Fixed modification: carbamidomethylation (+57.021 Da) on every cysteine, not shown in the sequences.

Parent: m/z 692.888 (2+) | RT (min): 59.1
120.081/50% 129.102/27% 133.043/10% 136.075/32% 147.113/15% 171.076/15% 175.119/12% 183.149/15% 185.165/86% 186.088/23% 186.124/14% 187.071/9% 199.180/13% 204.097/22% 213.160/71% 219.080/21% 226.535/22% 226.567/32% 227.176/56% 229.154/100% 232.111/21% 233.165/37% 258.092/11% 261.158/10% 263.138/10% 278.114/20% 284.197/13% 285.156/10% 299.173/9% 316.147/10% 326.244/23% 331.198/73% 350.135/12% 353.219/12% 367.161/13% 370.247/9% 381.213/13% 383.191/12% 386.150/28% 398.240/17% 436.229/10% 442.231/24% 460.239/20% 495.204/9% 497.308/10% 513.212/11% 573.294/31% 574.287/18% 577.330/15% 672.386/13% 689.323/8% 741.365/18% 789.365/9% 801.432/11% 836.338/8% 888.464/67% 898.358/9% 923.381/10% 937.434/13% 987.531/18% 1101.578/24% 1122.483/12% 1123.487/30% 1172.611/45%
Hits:
1) VLANVSEVIEPSK, probability 99%
Formula: C61H105N15O21; Share of listed intensity explained: 40%; Source protein: Flavoprotein (Ferpe_0432, H9UAM9); Protein positions: 61-73; Species: Fervidobacterium pennivorans
Explained peaks:
ion	m/z
y1-H2O	129.102
y1	147.113
a2	185.165
b2	213.160
b3	284.197
ANV internal	285.156
LAN internal	299.173
VSE internal	316.147
y3	331.198
a4	370.247
b4-NH3	381.213
b4	398.240
y4-H2O	442.231
y4	460.239
b5	497.308
y6	672.386
y7	801.432
y8	888.464
y9	987.531
y10	1101.578
y11	1172.611

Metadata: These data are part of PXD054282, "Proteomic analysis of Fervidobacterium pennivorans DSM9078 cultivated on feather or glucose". Organism of origin: Fervidobacterium pennivorans DSM 9078. Sample details: strain: DSM 9078; genome: CP003260. Peptides were generated by digestion with trypsin. Instrument | Orbitrap Exploris 480.